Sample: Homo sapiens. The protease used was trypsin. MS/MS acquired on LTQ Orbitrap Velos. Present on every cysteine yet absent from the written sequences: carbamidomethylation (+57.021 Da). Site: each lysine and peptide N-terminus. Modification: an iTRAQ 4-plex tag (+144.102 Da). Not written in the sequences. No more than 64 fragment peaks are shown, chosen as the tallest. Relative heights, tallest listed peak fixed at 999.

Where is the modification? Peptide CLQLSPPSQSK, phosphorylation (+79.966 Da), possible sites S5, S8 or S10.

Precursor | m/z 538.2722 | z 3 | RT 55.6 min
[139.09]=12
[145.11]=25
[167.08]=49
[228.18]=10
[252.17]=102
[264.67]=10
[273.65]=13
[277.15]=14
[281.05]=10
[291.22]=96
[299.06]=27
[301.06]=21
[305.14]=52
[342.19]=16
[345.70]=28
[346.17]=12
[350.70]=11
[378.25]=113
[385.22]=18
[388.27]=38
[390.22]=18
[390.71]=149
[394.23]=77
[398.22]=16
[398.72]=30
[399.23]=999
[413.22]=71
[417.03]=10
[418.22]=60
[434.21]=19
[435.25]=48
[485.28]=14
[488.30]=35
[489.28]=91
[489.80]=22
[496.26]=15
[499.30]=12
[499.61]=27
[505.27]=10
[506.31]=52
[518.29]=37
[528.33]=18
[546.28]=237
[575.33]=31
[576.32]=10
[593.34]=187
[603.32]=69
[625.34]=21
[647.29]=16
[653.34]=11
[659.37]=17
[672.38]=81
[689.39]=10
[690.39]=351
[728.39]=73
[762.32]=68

A fit to y6^2 at 394.23, y4 at 593.34 and y5 at 690.39 is obtained with S5 and not with S8. The ion evidence from y2 at 378.25, y4 at 593.34 and y5 at 690.39 matches a modified S5 and not a modification on S10. S5 is the modified position, so the peptide reads CLQLS[Phospho]PPSQSK.

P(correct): 99%
Ions assigned:
690.39  y5
546.28  b3
593.34  y4
378.25  y2
291.22  y1
489.28  y3-17
672.38  y5-18
394.23  y6^2
728.39  b5-98
418.22  b2
305.14  b1
506.31  y3
518.29  a3
488.30  y3-18
575.33  y4-18
345.70  y5^2
385.22  y6-18^2
659.37  b4
485.28  y8-98^2
277.15  a1
576.32  y4-17